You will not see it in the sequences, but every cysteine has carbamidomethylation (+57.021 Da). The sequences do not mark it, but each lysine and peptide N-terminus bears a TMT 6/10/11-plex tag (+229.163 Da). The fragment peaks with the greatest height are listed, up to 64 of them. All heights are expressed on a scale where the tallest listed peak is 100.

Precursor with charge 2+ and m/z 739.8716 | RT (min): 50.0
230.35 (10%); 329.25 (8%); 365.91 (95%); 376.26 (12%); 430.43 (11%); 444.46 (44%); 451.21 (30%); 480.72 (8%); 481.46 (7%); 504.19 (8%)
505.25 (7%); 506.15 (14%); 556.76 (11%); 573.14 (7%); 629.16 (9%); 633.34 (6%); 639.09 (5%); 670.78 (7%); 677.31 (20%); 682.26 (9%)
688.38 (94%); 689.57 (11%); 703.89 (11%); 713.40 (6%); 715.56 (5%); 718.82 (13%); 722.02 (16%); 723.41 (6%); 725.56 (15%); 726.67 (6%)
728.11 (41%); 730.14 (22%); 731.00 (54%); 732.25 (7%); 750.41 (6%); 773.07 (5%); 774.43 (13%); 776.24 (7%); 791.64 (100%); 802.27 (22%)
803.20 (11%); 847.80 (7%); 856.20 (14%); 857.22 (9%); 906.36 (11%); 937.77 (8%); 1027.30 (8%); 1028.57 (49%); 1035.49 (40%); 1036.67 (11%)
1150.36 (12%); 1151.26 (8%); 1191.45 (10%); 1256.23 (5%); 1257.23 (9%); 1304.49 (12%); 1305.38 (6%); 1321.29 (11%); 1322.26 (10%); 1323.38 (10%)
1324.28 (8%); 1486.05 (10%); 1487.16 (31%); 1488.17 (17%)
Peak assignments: 329.25 = b1, 444.46 = b2, 451.21 = y3, 573.14 = b3, 677.31 = y5, 688.38 = b4, 689.57 = b4 iso1, 731.00 = parent-H2O++, 774.43 = y6-NH3 or a5, 791.64 = y6, 802.27 = b5, 803.20 = b5 iso1, 906.36 = y7, 1028.57 = b7, 1035.49 = y8, 1036.67 = y8 iso1, 1150.36 = y9, 1151.26 = y9 iso1, 1191.45 = b8, 1304.49 = b9, 1305.38 = b9 iso1
Interpretation: VDEN(deam)NPEYLR [0.99]
Molecular formula: C61[13C]4H100N15[15N]O23; Monoisotopic mass: 1477.7252 Da; Error: +2.3 ppm; Observed mass: 1477.729 Da

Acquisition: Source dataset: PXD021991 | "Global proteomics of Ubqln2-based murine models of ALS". The study's record names Homo sapiens and Mus musculus. Recorded for this sample: material: hippocampus; tmt channels: Ubqln2 knockout and wild type littermates mixed; method: TMT10-plex SPS-MS3, Orbitrap Fusion; fraction: 4. enzyme=trypsin. Precursor fragmentation: CID. Expect fragment mass errors of up to 0.5 m/z.